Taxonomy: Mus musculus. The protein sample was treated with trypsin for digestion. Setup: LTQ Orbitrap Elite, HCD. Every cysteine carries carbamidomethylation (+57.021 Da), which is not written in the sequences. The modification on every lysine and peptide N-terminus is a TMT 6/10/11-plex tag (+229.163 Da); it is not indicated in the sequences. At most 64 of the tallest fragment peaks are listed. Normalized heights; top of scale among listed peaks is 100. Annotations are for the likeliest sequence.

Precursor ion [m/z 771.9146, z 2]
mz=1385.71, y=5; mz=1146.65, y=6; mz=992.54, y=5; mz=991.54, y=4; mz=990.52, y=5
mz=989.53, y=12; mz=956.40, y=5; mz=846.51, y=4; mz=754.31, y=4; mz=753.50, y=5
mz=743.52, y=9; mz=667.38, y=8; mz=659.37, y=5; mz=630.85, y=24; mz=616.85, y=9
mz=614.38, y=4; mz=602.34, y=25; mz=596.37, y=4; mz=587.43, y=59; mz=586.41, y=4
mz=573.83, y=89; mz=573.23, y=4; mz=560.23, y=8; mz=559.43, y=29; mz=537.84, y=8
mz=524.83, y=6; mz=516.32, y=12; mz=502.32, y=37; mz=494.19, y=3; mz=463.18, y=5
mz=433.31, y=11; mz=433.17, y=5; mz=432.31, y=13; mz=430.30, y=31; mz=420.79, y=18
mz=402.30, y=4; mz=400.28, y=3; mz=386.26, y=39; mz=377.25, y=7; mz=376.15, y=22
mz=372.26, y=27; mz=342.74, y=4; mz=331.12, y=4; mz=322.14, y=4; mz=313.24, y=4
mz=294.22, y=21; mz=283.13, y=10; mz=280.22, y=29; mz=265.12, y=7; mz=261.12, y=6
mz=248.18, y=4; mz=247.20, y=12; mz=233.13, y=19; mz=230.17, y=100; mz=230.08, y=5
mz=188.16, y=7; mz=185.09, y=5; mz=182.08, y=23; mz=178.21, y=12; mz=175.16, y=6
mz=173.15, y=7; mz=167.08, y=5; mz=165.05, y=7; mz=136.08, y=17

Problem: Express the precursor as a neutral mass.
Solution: 1541.815 Da. Working: subtract the proton mass 1.00728 from the m/z, then multiply by 2.

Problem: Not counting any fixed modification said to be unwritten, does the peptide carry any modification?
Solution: No modification to report.

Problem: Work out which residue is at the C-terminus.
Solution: Tyrosine, written Y.

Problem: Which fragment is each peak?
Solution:
mz,ion
182.08,y1
283.13,y2
956.40,y9
587.43,b1
516.32,b5(2+)
1146.65,b6
573.83,b6(2+)
602.34,b7(2+)
630.85,b8(2+)
265.12,y2-18
322.14,y3-18
494.19,y5-18
754.31,y7-18
753.50,b3-18
559.43,a1
743.52,a3
230.08,int(DGG)
331.12,int(DGGT)
376.15,int(PYD)
433.17,int(PYDG)
463.18,int(SPYD)
560.23,int(PSPYD)
136.08,Imm-Y
230.17,intact tag

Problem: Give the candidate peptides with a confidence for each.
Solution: KPSPYDGGTY
Reliability: 0.99

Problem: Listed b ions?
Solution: b1, b5, b6, b7 and b8.

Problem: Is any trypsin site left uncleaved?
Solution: No missed sites.

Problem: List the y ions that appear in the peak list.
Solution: y1, y2 and y9.

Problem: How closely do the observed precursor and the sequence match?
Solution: The calculated m/z is 771.9139, so the error is +1.0 ppm.